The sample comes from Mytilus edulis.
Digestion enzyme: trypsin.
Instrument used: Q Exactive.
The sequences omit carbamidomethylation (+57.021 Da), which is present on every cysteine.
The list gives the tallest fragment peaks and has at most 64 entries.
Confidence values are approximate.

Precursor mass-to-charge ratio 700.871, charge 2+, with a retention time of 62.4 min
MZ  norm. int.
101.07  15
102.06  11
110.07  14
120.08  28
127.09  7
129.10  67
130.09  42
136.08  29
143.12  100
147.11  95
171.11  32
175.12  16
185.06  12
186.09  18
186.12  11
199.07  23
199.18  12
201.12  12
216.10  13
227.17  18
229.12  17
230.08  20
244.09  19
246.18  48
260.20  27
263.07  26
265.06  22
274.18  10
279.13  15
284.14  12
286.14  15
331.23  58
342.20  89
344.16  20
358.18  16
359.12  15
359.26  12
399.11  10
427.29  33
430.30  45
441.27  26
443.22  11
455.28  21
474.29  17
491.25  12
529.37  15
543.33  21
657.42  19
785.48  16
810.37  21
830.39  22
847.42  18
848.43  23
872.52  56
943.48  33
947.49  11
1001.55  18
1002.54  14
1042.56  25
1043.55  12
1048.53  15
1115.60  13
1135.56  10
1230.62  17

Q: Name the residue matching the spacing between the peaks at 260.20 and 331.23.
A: For a gap of 71.03, the match is alanine (A), with residue mass 71.04.

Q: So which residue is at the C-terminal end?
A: It is lysine (K).

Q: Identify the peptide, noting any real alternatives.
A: GIDNESQQVVAIK
Confidence in the match: 99%

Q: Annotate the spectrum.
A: 101.07 = imm Q, 102.06 = imm E, 129.10 = y1-H2O, 130.09 = y1-NH3, 143.12 = a2, 147.11 = y1, 171.11 = b2, 260.20 = y2, 286.14 = b3, 331.23 = y3, 344.16 = internal-SQQ, 359.12 = internal-DNE, 430.30 = y4, 443.22 = internal-SQQV, 529.37 = y5, 657.42 = y6, 785.48 = y7, 872.52 = y8, 1001.55 = y9, 1115.60 = y10, 1230.62 = y11

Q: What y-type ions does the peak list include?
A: y1, y2, y3, y4, y5, y6, y7, y8, y9, y10 and y11.

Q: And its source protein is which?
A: non-specific serine/threonine protein kinase (MEDL_63589, A0A8S3VAQ7), residues 46 to 58.

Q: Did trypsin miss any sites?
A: No, none.

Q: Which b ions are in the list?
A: b2 and b3.